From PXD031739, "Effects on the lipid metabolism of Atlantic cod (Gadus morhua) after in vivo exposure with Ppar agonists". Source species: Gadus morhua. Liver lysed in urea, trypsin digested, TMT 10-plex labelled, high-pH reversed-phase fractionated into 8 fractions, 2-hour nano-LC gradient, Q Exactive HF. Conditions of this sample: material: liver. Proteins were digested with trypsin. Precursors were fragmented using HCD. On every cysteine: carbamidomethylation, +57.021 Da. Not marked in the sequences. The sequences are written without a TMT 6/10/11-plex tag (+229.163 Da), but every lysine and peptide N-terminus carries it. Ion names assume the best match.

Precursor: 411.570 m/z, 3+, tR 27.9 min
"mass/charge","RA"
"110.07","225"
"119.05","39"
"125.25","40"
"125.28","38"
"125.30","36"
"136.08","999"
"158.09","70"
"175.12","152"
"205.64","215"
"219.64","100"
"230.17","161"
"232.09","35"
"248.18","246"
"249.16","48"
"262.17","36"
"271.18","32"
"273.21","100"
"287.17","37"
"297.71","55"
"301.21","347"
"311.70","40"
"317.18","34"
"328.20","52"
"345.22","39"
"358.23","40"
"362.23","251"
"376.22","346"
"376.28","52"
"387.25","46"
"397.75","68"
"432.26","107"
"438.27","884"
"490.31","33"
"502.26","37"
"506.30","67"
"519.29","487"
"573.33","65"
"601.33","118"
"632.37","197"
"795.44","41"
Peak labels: 175.12 y1 +R, 345.22 y3 +GL, 432.26 y4 +S, 519.29 y5 +S, 632.37 y6 +L, 795.44 y7 +Y, 301.21 b1 +A, 438.27 b2 +H, 219.64 b2++, 601.33 b3 +Y, 158.09 y1-NH3, 271.18 y2-NH3, 328.20 y3-NH3, 502.26 y5-NH3, 273.21 a1, 573.33 a3, 232.09 internal SSG, 110.07 imm H, 136.08 imm Y, 230.17 whole tag
Hits:
* AHYLSSGLR: 99%
Modified residues: only the fixed ones; Calculated mass: 1231.6876 Da; Explained intensity: 71%; Bond coverage: 7 of 8; From protein: Aldehyde dehydrogenase, mitochondrial-like (LOC115554282, A0A8C5AY54); Order not shown by the fragments: G7-L8